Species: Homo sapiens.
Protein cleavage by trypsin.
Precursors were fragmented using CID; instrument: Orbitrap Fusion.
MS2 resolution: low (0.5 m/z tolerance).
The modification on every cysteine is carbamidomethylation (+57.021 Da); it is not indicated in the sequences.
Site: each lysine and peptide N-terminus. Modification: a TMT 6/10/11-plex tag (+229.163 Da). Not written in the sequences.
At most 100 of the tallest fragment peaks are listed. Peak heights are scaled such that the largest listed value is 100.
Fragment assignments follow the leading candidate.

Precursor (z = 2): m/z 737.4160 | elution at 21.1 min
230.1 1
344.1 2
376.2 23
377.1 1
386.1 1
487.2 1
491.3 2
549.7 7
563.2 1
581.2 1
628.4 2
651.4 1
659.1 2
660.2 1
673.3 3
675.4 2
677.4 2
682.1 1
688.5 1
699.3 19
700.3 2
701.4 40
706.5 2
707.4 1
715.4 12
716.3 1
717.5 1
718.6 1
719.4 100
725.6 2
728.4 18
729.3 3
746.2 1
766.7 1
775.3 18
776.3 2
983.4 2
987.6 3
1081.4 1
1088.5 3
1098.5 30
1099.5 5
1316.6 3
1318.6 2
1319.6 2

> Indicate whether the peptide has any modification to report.
Negative.

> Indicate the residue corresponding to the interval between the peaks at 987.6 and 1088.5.
The two peaks differ by 100.9; this matches threonine (T), residue mass 101.0.

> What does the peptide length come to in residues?
It contains 8 residues.

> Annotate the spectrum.
376.2 → y1+ +K
491.3 → y2+ +D
775.3 → y4+ +FH
987.6 → y6+ +PD
1088.5 → y7+ +T
699.3 → b4+
1098.5 → b7+ +FHD
549.7 → b7++
728.4 → precursor-H2O++
377.1 → y1+ iso1
700.3 → b4+ iso1
776.3 → y4+ iso1
1099.5 → b7+ iso1

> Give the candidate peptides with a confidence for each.
RTPDFHDK
Confidence in the match: confident
Could also be: none found

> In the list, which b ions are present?
b4 and b7.